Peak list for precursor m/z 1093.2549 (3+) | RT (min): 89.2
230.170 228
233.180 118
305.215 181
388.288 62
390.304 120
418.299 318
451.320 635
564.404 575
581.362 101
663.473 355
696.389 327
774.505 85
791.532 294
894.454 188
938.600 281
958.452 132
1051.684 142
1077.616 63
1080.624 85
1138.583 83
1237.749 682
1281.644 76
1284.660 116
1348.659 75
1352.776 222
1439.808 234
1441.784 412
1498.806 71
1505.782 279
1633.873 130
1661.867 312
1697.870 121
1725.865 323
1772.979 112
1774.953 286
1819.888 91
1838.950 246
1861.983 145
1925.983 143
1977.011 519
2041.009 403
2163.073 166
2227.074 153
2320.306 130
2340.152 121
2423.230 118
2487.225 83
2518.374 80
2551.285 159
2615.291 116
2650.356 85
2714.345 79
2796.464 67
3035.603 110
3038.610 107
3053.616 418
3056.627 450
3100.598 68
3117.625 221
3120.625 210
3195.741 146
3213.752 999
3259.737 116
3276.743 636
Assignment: [TMTpro]-IYDM[Oxidation]DK[TMTpro]DGYISN[Deamidated]GELFQVLK[TMTpro] - very strong
Theoretical neutral mass: 3276.7410 Da; Explained intensity: 68%; Cleavages seen: 15 of 19; Measured neutral mass: 3276.743 Da; Residues whose order the peaks leave open: M4-D5, K6-D7, G8-Y9, G13-E14
Peak identities:
230.170 228 ?
233.180 118 ?
305.215 181 whole tag
388.288 62 ?
390.304 120 a1
418.299 318 b1
451.320 635 y1
564.404 575 y2
581.362 101 b2
663.473 355 y3
696.389 327 b3
774.505 85 y4-NH3
791.532 294 y4
894.454 188 b5-CH4SO
938.600 281 y5
958.452 132 b5
1051.684 142 y6
1077.616 63 ?
1080.624 85 ?
1138.583 83 ?
1237.749 682 y8
1281.644 76 ?
1284.660 116 ?
1348.659 75 ?
1352.776 222 y9
1439.808 234 y10
1441.784 412 b7-CH4SO
1498.806 71 b8-CH4SO
1505.782 279 b7
1633.873 130 ?
1661.867 312 b9-CH4SO
1697.870 121 a9
1725.865 323 b9
1772.979 112 y13
1774.953 286 b10-CH4SO
1819.888 91 ?
1838.950 246 b10
1861.983 145 b11-CH4SO
1925.983 143 b11
1977.011 519 b12-CH4SO
2041.009 403 b12
2163.073 166 b14-CH4SO
2227.074 153 b14
2320.306 130 y15
2340.152 121 b15
2423.230 118 b16-CH4SO
2487.225 83 b16
2518.374 80 y17-CH4SO
2551.285 159 b17-CH4SO
2615.291 116 b17
2650.356 85 b18-CH4SO
2714.345 79 b18
2796.464 67 y19-CH4SO
3035.603 110 ?
3038.610 107 ?
3053.616 418 ?
3056.627 450 ?
3100.598 68 ?
3117.625 221 ?
3120.625 210 ?
3195.741 146 ?
3213.752 999 ?
3259.737 116 ?
3276.743 636 ?

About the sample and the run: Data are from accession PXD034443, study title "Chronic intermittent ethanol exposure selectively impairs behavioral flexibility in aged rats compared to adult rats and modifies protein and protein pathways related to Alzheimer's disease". The sample comes from Rattus norvegicus. Experimental condition: material: hippocampus; time: aged (70 weeks old at start); tmt mix: ethanol gavage and water gavage rats; fraction: 3. Proteolysis: trypsin. Acquisition instrument: Q Exactive HF.